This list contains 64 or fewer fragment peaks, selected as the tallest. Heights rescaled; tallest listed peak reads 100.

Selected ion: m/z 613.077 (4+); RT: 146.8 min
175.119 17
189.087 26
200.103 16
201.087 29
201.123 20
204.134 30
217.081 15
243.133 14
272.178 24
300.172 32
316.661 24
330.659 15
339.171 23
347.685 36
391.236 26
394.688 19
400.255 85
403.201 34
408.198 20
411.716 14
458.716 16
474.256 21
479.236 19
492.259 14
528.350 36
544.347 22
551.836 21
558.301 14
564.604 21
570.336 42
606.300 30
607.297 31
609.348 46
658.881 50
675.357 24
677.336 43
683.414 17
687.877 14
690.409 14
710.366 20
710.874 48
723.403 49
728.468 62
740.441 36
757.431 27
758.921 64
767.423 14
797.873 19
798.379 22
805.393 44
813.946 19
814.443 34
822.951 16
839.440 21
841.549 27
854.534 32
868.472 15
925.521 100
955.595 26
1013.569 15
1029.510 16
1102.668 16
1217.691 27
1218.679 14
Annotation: y2 +GK at 204.134, y4 +PV at 400.255, y5 +K at 528.350, y7 +SI at 728.468, y8 +L at 841.549, y9 +N at 955.595, y10 +F at 1102.668, y10++ at 551.836, y11 +D at 1217.691, y11++ at 609.348, y12++ +V at 658.881, y13++ +E at 723.403, y14++ +A at 758.921, y15++ +Q at 822.951, b5 at 492.259, b6 +N at 606.300, b7 +A at 677.336, b7++ at 339.171, b8 +Q at 805.393, b8++ at 403.201, y15-H2O++ at 813.946, y15-NH3++ at 814.443, b7-NH3++ at 330.659, b8-NH3++ at 394.688, b9-NH3++ at 458.716, int(AQ) at 200.103, int(AE) at 201.087, int(LS) at 201.123, int(HGVN) at 408.198
Peptide call: TPHGVNAQQAEVDFNLSIKPVGK
Confidence: very strong
Theoretical neutral mass: 2448.2761 Da
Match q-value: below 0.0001

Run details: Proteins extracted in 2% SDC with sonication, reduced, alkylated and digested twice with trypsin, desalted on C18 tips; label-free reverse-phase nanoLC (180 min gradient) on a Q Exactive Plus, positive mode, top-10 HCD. Conditions of this sample: organism: Synechococcus; treatment: cyanophage infection. Enzyme used for proteolysis: trypsin. The fragments were produced by HCD.